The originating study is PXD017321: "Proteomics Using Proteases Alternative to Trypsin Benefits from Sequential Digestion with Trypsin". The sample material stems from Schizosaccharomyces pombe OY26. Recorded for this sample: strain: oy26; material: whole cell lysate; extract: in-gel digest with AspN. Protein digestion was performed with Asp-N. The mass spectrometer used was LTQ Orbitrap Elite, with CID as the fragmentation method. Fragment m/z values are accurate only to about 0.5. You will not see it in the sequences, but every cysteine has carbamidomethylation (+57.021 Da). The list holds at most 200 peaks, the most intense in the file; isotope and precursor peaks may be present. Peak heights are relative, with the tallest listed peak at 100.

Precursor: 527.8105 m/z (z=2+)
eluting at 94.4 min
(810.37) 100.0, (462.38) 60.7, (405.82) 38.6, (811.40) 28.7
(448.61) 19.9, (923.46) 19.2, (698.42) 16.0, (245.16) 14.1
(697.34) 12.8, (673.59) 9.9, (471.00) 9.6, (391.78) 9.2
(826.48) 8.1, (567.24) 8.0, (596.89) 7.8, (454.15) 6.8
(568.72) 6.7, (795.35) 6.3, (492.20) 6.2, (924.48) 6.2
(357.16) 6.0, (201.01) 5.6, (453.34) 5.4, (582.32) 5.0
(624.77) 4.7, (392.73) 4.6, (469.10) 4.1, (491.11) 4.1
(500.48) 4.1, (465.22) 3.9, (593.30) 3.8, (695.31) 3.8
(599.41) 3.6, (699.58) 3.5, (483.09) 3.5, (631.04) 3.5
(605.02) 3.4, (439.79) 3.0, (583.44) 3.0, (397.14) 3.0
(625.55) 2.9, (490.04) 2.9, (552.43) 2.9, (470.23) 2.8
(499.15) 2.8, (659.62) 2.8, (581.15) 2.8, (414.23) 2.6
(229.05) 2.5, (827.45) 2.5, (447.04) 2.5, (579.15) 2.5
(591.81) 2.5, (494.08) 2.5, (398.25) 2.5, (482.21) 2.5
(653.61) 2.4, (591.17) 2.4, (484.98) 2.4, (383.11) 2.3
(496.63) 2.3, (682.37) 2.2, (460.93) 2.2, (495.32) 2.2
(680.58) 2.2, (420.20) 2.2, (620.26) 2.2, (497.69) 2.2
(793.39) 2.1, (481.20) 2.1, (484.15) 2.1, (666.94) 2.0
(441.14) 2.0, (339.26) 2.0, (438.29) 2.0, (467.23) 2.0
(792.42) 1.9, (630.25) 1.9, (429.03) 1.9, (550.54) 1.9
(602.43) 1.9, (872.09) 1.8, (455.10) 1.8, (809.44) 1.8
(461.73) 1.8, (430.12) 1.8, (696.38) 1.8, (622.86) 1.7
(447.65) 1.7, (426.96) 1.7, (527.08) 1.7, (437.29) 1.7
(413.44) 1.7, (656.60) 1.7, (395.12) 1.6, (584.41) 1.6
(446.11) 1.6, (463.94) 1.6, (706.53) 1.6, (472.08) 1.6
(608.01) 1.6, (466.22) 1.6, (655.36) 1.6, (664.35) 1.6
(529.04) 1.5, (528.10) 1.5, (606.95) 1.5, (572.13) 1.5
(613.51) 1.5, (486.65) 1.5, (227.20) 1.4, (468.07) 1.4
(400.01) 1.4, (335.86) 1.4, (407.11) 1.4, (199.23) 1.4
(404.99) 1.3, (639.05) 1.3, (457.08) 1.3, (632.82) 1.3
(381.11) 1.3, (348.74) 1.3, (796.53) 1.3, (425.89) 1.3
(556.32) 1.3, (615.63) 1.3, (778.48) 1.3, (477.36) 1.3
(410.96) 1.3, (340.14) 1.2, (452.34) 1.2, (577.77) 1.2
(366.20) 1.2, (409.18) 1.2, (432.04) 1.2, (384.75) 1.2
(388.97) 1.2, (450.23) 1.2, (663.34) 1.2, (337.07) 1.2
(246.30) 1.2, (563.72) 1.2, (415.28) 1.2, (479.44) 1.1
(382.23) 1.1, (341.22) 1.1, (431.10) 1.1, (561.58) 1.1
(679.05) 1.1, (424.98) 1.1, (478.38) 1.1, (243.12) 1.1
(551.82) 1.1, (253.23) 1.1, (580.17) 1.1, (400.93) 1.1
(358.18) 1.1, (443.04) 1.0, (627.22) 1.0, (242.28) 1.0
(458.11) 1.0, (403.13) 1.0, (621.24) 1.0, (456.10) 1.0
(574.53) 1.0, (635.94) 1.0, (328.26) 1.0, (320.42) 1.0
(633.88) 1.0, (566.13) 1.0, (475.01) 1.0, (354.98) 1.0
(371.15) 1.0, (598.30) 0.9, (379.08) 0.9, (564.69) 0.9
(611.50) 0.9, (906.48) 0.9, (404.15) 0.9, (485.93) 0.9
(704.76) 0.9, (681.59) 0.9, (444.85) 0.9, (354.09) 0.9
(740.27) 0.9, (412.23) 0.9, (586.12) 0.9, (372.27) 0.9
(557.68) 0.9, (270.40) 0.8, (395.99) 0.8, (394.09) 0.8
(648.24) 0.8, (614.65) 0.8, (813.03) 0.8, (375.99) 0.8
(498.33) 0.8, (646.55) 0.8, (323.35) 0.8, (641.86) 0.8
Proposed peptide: DLKPENLLL
Conf.: leaning, 75%
Lower-ranked matches: DLKPENILL - doubtful, 15%
Neutral mass: 1053.606 Da
Peaks accounted for, assuming the first: 201.01 (a2), 229.05 (b2), 245.16 (y2), 357.16 (b3), 358.18 (b3 iso1), 405.82 (b7++), 454.15 (b4), 455.10 (b4 iso1), 462.38 (b8++), 697.34 (b6), 698.42 (y6), 699.58 (y6 iso1), 793.39 (b7-NH3), 810.37 (b7), 811.40 (b7 iso1), 826.48 (y7), 827.45 (y7 iso1), 923.46 (b8), 924.48 (b8 iso1)